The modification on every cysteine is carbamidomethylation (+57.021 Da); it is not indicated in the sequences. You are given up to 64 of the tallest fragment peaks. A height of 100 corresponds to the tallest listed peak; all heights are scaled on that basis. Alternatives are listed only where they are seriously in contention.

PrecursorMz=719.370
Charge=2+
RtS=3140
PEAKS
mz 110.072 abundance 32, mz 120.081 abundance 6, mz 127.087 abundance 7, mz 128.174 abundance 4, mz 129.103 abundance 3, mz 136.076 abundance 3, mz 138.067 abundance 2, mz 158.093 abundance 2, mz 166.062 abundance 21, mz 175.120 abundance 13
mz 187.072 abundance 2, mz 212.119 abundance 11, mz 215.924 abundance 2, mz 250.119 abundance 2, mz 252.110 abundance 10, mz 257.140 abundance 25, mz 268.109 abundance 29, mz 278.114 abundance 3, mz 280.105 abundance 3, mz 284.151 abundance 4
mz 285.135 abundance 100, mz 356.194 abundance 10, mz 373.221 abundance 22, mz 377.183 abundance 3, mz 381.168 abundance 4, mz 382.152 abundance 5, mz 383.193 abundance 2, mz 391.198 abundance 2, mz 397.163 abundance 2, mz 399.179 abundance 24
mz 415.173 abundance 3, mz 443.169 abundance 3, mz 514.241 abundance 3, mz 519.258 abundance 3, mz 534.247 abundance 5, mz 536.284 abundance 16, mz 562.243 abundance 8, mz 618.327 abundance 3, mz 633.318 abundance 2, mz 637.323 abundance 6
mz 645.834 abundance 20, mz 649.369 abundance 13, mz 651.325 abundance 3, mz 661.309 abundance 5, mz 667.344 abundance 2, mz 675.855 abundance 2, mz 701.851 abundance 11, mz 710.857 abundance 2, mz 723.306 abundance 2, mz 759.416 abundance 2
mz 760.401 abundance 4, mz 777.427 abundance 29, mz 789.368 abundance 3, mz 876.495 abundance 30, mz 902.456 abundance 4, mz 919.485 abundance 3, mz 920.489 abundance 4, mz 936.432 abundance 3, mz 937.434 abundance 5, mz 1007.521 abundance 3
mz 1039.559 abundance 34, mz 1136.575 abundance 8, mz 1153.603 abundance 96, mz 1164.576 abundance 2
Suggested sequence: FHNYVQLYPTR
How sure: firm
Could also be: -
Formula: C68H96N18O17
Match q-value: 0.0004
Order not fixed by the main ion series: P9-T10
Identified fragments: Imm-H (110.072); Imm-F (120.081); Imm-Y (136.076); y1-NH3 (158.093); y1 (175.120); internal-NY-CO (250.119); internal-HN (252.110); a2 (257.140); internal-NY (278.114); b2 (285.135); y3-NH3 (356.194); y3 (373.221); internal-NYV (377.183); b3-H2O (381.168); b3-NH3 (382.152); internal-YVQ (391.198); b3 (399.179); internal-HNY (415.173); internal-HNYV (514.241); y4-NH3 (519.258); a4 (534.247); y4 (536.284); b4 (562.243); a5 (633.318); y10-NH3++ (637.323); y10++ (645.834); y5 (649.369); b5 (661.309); p-NH3++ (710.857); y6-H2O (759.416); y6-NH3 (760.401); y6 (777.427); b6 (789.368); y7 (876.495); b7 (902.456); y8 (1039.559); y9-NH3 (1136.575); y9 (1153.603)

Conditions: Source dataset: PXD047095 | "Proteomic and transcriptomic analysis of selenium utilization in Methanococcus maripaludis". Source organism: Methanococcus maripaludis. The proteins underwent trypsin digestion. Instrument = Q Exactive; fragmentation = HCD.